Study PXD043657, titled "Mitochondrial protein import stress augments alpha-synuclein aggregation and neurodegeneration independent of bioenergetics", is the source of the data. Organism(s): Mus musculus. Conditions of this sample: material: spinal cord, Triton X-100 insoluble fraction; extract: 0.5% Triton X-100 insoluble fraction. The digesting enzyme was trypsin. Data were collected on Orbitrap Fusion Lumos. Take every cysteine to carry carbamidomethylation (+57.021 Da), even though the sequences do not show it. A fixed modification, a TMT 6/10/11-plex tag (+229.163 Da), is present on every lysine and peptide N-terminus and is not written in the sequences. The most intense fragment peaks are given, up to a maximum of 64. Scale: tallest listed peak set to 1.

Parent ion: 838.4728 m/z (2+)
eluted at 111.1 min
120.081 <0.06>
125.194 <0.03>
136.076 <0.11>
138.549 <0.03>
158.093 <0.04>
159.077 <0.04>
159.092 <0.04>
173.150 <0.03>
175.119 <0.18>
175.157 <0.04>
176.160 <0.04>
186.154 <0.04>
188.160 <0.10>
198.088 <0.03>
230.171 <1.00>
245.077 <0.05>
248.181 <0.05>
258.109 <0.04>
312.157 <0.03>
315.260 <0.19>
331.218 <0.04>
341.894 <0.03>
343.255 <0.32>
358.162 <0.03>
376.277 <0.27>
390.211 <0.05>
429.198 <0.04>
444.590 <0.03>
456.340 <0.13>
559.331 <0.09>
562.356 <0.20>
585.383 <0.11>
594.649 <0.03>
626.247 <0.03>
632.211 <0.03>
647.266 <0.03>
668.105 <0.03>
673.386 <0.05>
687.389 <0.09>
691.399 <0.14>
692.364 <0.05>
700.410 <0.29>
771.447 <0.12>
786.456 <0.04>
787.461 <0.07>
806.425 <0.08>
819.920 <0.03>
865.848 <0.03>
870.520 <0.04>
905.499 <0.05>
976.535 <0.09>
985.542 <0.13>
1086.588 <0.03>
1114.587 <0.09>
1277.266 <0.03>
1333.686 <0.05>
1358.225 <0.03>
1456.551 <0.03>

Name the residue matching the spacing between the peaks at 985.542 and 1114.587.
The distance between the peaks is 129.045, which fits the residue mass of glutamate (E), 129.043.

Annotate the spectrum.
376.277 y1+ +K, 562.356 y2+ +W, 691.399 y3+ +E, 806.425 y4+ +D, 905.499 y5+ +V, 976.535 y6+ +A, 1333.686 y9+ +LED, 343.255 b1+ +I, 456.340 b2+ +L, 585.383 b3+ +E, 700.410 b4+ +D, 771.447 b5+ +A, 870.520 b6+ +V, 985.542 b7+ +D, 1114.587 b8+ +E, 673.386 y3-H2O+, 315.260 a1+, 1086.588 a8+, 245.077 ED internal, 358.162 LED internal, 429.198 LEDA internal, 159.092 immonium W, 230.171 tag ion

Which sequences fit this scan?
ILEDAVDEWK (0.99)

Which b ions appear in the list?
b1, b2, b3, b4, b5, b6, b7 and b8.

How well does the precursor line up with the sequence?
Taking 838.4690 as the calculated m/z, the error equals +4.5 ppm.

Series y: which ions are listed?
y1, y2, y3, y4, y5, y6 and y9.